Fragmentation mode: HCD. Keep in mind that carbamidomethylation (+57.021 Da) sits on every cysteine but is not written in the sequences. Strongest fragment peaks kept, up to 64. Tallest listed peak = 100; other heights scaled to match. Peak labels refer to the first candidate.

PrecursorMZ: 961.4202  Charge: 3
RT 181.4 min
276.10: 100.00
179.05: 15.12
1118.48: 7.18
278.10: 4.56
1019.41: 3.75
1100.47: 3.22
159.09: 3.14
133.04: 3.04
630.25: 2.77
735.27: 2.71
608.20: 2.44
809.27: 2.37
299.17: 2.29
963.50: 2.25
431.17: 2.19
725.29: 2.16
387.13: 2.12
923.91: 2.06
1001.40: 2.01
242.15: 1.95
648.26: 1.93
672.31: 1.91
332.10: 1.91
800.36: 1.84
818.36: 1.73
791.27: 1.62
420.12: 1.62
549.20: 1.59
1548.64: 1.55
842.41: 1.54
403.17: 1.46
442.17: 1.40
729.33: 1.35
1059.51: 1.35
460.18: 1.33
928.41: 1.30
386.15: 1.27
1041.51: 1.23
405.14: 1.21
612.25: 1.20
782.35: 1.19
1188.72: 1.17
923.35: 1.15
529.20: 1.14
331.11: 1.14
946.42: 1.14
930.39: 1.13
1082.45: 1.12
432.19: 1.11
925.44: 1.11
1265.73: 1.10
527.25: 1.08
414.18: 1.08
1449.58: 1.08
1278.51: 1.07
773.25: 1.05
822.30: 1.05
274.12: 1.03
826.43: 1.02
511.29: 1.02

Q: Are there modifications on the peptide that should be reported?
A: No, none.

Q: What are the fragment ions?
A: 179.05 is y1, 276.10 is y2, 405.14 is y3, 549.20 is y5, 735.27 is y6, 822.30 is y7, 923.35 is y8, 608.20 is b6, 809.27 is b9, 1019.41 is b11, 1118.48 is b12, 1278.51 is b13, 1449.58 is b15, 1548.64 is b16, 387.13 is y3-H2O, 331.11 is b3-H2O, 791.27 is b9-H2O, 1001.40 is b11-H2O, 1100.47 is b12-H2O, 242.15 is LQ internal, 274.12 is SW internal, 299.17 is LQG internal, 332.10 is CNG internal, 420.12 is CSGD internal, 431.17 is VCNG internal, 432.19 is TSWG internal, 460.18 is WGSE internal, 133.04 is Imm-C(cam), 159.09 is Imm-W

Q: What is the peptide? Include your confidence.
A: STCSGDSGGPLVCNGVLQGITSWGSEPC
Confidence: 99%

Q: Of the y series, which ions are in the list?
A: y1, y2, y3, y5, y6, y7 and y8.